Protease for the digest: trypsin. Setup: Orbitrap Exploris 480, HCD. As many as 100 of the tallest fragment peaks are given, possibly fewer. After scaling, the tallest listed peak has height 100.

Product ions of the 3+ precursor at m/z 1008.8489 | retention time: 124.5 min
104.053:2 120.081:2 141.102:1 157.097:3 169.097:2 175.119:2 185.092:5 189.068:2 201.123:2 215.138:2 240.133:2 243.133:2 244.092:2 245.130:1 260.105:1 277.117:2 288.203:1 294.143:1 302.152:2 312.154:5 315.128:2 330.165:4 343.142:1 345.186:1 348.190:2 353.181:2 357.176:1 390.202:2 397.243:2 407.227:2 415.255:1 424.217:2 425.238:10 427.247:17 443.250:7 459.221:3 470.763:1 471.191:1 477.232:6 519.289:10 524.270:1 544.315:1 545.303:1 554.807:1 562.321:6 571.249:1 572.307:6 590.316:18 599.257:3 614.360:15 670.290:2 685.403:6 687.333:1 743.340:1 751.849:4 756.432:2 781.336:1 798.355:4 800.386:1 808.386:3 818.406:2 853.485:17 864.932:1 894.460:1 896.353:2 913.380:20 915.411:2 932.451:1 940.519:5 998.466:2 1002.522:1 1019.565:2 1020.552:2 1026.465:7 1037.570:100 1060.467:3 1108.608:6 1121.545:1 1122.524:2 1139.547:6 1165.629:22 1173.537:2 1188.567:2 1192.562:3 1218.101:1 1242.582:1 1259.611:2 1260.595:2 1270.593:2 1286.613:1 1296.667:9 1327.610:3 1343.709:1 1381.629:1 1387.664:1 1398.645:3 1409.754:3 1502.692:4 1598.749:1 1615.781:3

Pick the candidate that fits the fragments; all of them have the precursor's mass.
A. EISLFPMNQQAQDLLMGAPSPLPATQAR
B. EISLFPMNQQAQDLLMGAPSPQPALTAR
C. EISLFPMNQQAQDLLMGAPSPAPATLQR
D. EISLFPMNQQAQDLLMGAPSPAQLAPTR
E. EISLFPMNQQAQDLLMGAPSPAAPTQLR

E - EISLFPMNQQAQDLLMGAPSPAAPTQLR. b and y ions with a match: 25 for A, 25 for B, 26 for C, 26 for D and 28 for E.

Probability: 0.99
Ion assignments:
104.053,immonium M
120.081,immonium F
141.102,AP-CO internal
157.097,PS-CO internal
169.097,AP internal
175.119,y1
185.092,PS internal
189.068,MG internal
201.123,IS internal
215.138,a2
240.133,PAA internal
243.133,b2
244.092,QD internal
245.130,LM internal
260.105,MGA internal
288.203,y2
302.152,LMG internal
312.154,b3-H2O
315.128,AQD internal
330.165,b3
343.142,PMN internal
348.190,SLF internal
353.181,APSP internal
357.176,QDL internal
415.255,a4
424.217,PSPAA internal
425.238,b4-H2O
427.247,y8²⁺
443.250,b4
470.763,y9²⁺
519.289,y10²⁺
554.807,y11²⁺
562.321,a5
572.307,b5-H2O
590.316,b5
599.257,PMNQQ internal
614.360,y5
685.403,y6
756.432,y7
818.406,b7
853.485,y8
932.451,b8
940.519,y9
1019.565,y10-H2O
1020.552,y10-NH3
1037.570,y10
1108.608,y11
1165.629,y12
1188.567,b10
1218.101,y23²⁺
1242.582,b11-NH3
1259.611,b11
1296.667,y13
1387.664,b12
1409.754,y14
1502.692,b13
1598.749,b14-NH3
1615.781,b14